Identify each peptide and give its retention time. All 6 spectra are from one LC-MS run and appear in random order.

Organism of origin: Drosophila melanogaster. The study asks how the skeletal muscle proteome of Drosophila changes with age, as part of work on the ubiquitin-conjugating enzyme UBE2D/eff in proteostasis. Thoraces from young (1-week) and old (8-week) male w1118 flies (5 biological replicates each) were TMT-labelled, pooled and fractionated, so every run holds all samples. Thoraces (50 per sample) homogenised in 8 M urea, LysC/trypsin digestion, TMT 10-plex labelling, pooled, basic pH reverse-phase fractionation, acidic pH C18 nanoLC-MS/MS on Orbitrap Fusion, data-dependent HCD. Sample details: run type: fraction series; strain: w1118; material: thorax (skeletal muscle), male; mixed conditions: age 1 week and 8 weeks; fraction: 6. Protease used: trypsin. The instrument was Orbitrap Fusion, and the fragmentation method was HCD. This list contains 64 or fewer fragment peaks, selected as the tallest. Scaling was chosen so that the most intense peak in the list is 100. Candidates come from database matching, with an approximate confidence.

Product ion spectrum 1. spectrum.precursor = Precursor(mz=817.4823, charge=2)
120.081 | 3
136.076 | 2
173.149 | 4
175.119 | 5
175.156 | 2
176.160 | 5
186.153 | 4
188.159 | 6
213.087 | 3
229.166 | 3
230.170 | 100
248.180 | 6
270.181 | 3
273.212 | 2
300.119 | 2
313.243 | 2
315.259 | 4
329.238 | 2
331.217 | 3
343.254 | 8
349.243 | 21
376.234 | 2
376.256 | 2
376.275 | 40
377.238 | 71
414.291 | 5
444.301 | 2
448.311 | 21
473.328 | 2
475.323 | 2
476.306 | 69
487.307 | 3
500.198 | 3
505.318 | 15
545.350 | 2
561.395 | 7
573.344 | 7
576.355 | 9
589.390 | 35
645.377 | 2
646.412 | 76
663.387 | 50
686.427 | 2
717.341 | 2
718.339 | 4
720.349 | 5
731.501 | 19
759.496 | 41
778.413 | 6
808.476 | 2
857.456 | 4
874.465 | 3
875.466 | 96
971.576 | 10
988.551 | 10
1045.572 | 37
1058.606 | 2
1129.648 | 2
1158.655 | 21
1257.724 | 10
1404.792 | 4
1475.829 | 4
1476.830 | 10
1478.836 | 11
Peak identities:
- y1, 376.275
- y2, 505.318
- y3, 576.355
- y4, 663.387
- y5, 778.413
- y6, 875.466
- y7, 988.551
- y8, 1045.572
- y9, 1158.655
- y10, 1257.724
- b1, 377.238
- b2, 476.306
- b3, 589.390
- b4, 646.412
- b5, 759.496
- b7, 971.576
- b8, 1058.606
- b9, 1129.648
- y2-H2O, 487.307
- y4-H2O, 645.377
- y6-H2O, 857.456
- a1, 349.243
- a2, 448.311
- a3, 561.395
- a5, 731.501
- parent-H2O++, 808.476
- internal-PD, 213.087
- internal-VIG, 270.181
- internal-PDS, 300.119
- internal-PDSAE, 500.198
- imm F, 120.081
- intact tag, 230.170
Possible sequences:
#1 (tmt)-FVIGLPDSAEK(tmt) (confident)
Eluted at 98.5 min

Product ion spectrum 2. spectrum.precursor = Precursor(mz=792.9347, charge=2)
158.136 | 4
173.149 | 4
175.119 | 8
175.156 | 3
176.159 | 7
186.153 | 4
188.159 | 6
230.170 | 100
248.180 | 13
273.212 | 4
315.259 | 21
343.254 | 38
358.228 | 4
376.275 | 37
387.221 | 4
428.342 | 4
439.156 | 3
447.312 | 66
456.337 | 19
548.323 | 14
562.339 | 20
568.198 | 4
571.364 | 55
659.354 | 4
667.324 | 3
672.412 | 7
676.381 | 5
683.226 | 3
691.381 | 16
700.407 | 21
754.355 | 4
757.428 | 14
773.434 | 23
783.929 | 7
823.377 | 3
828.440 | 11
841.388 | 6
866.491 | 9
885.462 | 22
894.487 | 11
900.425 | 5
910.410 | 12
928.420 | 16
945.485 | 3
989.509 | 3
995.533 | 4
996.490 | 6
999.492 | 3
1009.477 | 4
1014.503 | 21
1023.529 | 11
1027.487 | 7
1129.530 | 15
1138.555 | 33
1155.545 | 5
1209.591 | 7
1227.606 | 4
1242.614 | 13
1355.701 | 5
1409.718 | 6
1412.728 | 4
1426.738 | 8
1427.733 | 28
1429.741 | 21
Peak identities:
- y1, 376.275
- y2, 447.312
- y3, 562.339
- y4, 691.381
- y5, 828.440
- y6, 885.462
- y7, 1014.503
- y8, 1129.530
- y9, 1242.614
- b1, 343.254
- b2, 456.337
- b3, 571.364
- b4, 700.407
- b5, 757.428
- b6, 894.487
- b7, 1023.529
- b8, 1138.555
- b9, 1209.591
- y7-H2O, 996.490
- a1, 315.259
- a2, 428.342
- a4, 672.412
- a6, 866.491
- a7, 995.533
- parent-H2O++, 783.929
- internal-DEGH, 439.156
- intact tag, 230.170
Possible sequences:
#1 (tmt)-LIDEGHEDAK(tmt) (confident)
Eluted at 36.0 min

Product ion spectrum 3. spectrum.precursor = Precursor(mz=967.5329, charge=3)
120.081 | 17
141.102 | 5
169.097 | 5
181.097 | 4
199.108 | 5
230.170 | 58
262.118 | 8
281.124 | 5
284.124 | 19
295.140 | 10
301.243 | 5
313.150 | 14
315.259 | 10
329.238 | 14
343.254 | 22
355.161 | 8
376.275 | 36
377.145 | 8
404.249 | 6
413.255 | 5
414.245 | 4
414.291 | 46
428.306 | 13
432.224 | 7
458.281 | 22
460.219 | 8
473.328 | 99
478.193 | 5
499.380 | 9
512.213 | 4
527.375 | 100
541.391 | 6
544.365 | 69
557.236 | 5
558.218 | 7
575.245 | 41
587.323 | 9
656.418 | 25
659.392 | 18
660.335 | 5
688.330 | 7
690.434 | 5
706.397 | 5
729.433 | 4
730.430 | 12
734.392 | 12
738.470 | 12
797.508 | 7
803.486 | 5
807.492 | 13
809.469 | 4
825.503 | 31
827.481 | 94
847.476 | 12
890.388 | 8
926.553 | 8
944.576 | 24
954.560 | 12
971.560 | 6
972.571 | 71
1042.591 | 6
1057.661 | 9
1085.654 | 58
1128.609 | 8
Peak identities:
- y1, 376.275
- y2, 473.328
- y3, 544.365
- y4, 659.392
- y5, 730.430
- y6, 827.481
- y6++, 414.245
- y7, 926.553
- y9, 1128.609
- b1, 343.254
- b2, 414.291
- b3, 527.375
- b5, 738.470
- b6, 825.503
- b7, 972.571
- b8, 1085.654
- y6-H2O, 809.469
- b6-H2O, 807.492
- b7-H2O, 954.560
- a1, 315.259
- a3, 499.380
- a6, 797.508
- a7, 944.576
- a8, 1057.661
- internal-PA-CO, 141.102
- internal-PA, 169.097
- internal-PT-H2O, 181.097
- internal-PT, 199.108
- internal-NF, 262.118
- internal-PAD, 284.124
- internal-PTN-H2O, 295.140
- internal-PTN, 313.150
- internal-PADA, 355.161
- internal-NFD, 377.145
- internal-PTNF, 460.219
- internal-TNFD, 478.193
- internal-PTNFD, 575.245
- internal-PTNFDI, 688.330
- imm F, 120.081
- intact tag, 230.170
Possible sequences:
#1 (tmt)-LALPNSFIPTNFDISDVPADAPK(tmt) (confident)
Eluted at 140.0 min

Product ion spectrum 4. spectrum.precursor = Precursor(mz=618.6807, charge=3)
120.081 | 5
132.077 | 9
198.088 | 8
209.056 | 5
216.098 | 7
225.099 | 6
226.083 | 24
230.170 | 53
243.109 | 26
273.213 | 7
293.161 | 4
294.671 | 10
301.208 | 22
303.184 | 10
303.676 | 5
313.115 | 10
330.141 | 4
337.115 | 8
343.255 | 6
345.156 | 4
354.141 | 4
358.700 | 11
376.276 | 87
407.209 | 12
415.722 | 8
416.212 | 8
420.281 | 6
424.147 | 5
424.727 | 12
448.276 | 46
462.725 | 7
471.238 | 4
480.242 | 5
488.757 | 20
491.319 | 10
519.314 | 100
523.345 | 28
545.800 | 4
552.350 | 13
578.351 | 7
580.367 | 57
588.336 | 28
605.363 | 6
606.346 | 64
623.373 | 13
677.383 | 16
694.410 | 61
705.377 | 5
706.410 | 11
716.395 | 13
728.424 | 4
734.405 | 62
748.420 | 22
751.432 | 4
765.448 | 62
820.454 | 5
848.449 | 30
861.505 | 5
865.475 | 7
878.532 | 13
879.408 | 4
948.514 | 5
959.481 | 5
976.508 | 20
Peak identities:
- y1, 376.276
- y2, 523.345
- y3, 580.367
- y4, 694.410
- y5, 765.448
- y6, 878.532
- b1, 301.208
- b2, 448.276
- b3, 519.314
- b4, 606.346
- b5, 734.405
- b6, 848.449
- b7, 976.508
- y4-NH3, 677.383
- y5-NH3, 748.420
- y6-NH3, 861.505
- b4-H2O, 588.336
- b5-H2O, 716.395
- b7-NH3, 959.481
- a1, 273.213
- a2, 420.281
- a3, 491.319
- a4, 578.351
- a5, 706.410
- a6, 820.454
- a7, 948.514
- internal-SQ-H2O, 198.088
- internal-SQ, 216.098
- internal-QN, 243.109
- internal-SQN, 330.141
- imm F, 120.081
- intact tag, 230.170
Possible sequences:
#1 (tmt)-AFASQNQLANGFK(tmt) (confident)
Eluted at 67.1 min

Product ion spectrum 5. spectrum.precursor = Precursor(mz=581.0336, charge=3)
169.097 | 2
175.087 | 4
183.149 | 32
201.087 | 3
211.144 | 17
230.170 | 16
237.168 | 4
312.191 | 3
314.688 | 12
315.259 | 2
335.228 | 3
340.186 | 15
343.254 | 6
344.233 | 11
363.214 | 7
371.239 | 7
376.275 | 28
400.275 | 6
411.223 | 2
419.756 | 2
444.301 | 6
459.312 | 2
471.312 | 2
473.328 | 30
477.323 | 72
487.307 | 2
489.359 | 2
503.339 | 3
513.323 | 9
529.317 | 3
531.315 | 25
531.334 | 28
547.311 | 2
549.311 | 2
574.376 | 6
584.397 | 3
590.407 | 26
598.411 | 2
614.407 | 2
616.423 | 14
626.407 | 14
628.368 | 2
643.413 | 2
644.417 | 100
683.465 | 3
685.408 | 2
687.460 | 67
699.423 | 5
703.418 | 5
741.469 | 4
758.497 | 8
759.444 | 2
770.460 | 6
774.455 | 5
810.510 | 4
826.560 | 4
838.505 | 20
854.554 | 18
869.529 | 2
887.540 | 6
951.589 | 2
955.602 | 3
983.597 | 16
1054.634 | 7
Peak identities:
- y1, 376.275
- y2, 477.323
- y3, 590.407
- y4, 687.460
- y4++, 344.233
- y5, 758.497
- y6, 887.540
- b1, 343.254
- b2, 444.301
- b3, 531.334
- b4, 644.417
- b5, 741.469
- b6, 854.554
- b7, 983.597
- b8, 1054.634
- y2-H2O, 459.312
- y4-H2O++, 335.228
- y5-NH3++, 371.239
- y6-H2O, 869.529
- b3-H2O, 513.323
- b4-H2O, 626.407
- a1, 315.259
- a3, 503.339
- a4, 616.423
- a6, 826.560
- a7, 955.602
- internal-AP, 169.097
- internal-LP-CO, 183.149
- internal-EA, 201.087
- internal-LP, 211.144
- internal-PIT, 312.191
- internal-PLE, 340.186
- internal-PLEA, 411.223
- intact tag, 230.170
Possible sequences:
#1 (tmt)-LTSLPLEAPITK(tmt) (confident)
Eluted at 108.6 min

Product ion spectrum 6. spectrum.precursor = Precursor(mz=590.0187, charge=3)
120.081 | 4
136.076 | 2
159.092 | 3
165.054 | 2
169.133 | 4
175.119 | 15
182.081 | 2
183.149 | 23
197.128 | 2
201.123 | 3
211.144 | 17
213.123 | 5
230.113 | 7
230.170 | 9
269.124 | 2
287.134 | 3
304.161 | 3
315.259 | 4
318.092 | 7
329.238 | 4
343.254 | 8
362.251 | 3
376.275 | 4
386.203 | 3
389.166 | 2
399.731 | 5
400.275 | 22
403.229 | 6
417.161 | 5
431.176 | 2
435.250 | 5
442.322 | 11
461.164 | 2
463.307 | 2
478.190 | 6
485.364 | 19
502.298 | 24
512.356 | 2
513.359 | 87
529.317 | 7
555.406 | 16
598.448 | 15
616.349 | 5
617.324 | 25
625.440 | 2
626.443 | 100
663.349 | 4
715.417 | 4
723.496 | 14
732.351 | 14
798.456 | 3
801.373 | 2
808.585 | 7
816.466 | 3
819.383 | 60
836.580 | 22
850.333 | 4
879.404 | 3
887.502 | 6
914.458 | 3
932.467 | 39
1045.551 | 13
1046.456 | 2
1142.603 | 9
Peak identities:
- y1, 175.119
- y2, 304.161
- y3, 403.229
- y4, 502.298
- y5, 617.324
- y6, 732.351
- y7, 819.383
- y8, 932.467
- y9, 1045.551
- y10, 1142.603
- b1, 343.254
- b2, 400.275
- b3, 513.359
- b4, 626.443
- b5, 723.496
- b6, 836.580
- y2-NH3, 287.134
- y3-NH3, 386.203
- y7-H2O, 801.373
- y8-H2O, 914.458
- a1, 315.259
- a3, 485.364
- a4, 598.448
- a6, 808.585
- internal-IP-CO, 183.149
- internal-IS, 201.123
- internal-IP, 211.144
- internal-SDD, 318.092
- internal-SDDV, 417.161
- internal-ISDD, 431.176
- intact tag, 230.170
Possible sequences:
#1 (tmt)-IGLIPLISDDVVER (confident)
Eluted at 130.9 min